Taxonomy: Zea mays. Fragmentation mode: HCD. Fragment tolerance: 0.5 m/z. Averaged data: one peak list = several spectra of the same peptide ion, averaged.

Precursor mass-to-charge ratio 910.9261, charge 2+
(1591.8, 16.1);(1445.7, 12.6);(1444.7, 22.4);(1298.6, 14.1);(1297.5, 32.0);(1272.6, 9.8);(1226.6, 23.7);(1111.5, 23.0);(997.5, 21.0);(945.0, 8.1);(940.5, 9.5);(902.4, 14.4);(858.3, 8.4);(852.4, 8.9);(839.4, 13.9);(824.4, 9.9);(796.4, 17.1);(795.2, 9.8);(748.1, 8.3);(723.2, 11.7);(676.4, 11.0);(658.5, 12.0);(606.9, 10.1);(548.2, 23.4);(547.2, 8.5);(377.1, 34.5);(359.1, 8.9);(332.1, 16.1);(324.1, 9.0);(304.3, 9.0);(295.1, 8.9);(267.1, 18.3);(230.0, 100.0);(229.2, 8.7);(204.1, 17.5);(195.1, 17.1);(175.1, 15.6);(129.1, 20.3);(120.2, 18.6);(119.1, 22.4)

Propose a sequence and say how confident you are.
TQFFADNGTYQTDKGK (firm)

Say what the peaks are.
129.1 = y1-18, 204.1 = y2, 230.0 = b2, 332.1 = y3, 359.1 = b3-18, 377.1 = b3, 548.2 = y5, 676.4 = y6, 723.2 = y13^2, 796.4 = y14^2 or a7, 824.4 = b7, 839.4 = y7, 940.5 = y8, 997.5 = y9, 1111.5 = y10, 1226.6 = y11, 1297.5 = y12, 1298.6 = y12 M+1, 1444.7 = y13, 1445.7 = y13 M+1, 1591.8 = y14

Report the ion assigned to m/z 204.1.
Assignment for m/z 204.1: y2, i.e. the last 2 residues (GK), charge 1+.

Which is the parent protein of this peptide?
Beta-amylase (BMY1, P55005), residues 243 to 258.

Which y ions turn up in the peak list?
y2, y3, y5, y6, y7, y8, y9, y10, y11, y12, y13 and y14.